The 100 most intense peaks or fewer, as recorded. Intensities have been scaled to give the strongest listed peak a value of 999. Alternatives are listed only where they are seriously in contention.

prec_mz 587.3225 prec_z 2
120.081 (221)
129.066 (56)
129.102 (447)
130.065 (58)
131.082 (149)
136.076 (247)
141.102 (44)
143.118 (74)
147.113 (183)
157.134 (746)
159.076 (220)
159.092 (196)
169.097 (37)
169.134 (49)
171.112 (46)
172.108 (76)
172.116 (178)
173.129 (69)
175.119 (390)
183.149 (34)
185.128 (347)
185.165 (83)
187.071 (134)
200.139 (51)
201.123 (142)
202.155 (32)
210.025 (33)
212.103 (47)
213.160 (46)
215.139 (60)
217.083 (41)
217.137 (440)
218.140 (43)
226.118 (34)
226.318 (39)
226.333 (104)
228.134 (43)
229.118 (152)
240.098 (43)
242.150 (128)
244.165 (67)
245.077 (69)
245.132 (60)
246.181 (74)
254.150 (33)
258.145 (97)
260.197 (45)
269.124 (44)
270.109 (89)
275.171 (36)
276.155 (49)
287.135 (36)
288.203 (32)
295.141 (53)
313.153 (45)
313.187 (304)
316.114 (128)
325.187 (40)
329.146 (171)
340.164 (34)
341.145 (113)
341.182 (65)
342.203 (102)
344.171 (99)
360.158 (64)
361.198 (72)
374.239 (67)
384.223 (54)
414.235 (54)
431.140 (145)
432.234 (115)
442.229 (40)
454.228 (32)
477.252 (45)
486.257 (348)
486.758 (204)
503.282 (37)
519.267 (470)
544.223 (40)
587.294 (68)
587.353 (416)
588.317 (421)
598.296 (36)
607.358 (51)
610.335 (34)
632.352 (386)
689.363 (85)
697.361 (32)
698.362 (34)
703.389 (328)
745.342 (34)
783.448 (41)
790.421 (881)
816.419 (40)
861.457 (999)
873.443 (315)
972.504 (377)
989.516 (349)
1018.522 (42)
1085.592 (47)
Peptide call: ALQASALSAWR
Conf.: 99%
PTMs: none
Formula: C52H84N16O15
Calculated monoisotopic mass: 1172.6302 Da
Matched intensity: 50%
Bond coverage: 9 of 10
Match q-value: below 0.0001
Precursor neutral mass: 1172.630 Da
Order not shown by the fragments: A1-L2
Fragment ions: 131.082 -> internal-AS-CO, 157.134 -> a2, 159.076 -> internal-AS, 159.092 -> W immonium, 173.129 -> internal-LS-CO, 175.119 -> y1, 185.128 -> b2, 201.123 -> internal-LS, 242.150 -> internal-LQ, 269.124 -> internal-QAS-H2O, 287.135 -> internal-QAS, 313.187 -> b3, 344.171 -> y2-NH3, 361.198 -> y2, 384.223 -> b4, 432.234 -> y3, 454.228 -> b5-NH3, 486.257 -> y9-H2O 2+, 486.758 -> y9-H2O 2+ iso1, 519.267 -> y4, 632.352 -> y5, 703.389 -> y6, 790.421 -> y7, 861.457 -> y8, 989.516 -> y9
Another precursor seems to contribute: MLDAEDIVGTARPDEK [z=3] - 147.113 -> y1, 245.132 -> b2, 276.155 -> y2, 360.158 -> b3, 816.419 -> y7, 873.443 -> y8, 1085.592 -> y10

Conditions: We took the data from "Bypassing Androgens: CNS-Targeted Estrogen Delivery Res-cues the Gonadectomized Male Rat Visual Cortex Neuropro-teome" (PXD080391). The sample is from Rattus norvegicus. The study asks how androgen deprivation by orchiectomy changes the visual cortex proteome of male Brown Norway rats. It also tests whether brain-targeted estradiol delivery from DHED prodrug eye drops reverses these changes. The discovery comparison is intact (naive) versus orchiectomized rats, n=5 each; a second set compares orchiectomized rats given DHED or vehicle eye drops for 21 days. Sample details: strain: Brown Norway; material: visual cortex; treatment: orchiectomy. Protein digestion was performed with trypsin. Measurements were performed with Orbitrap Exploris 480 as the instrument.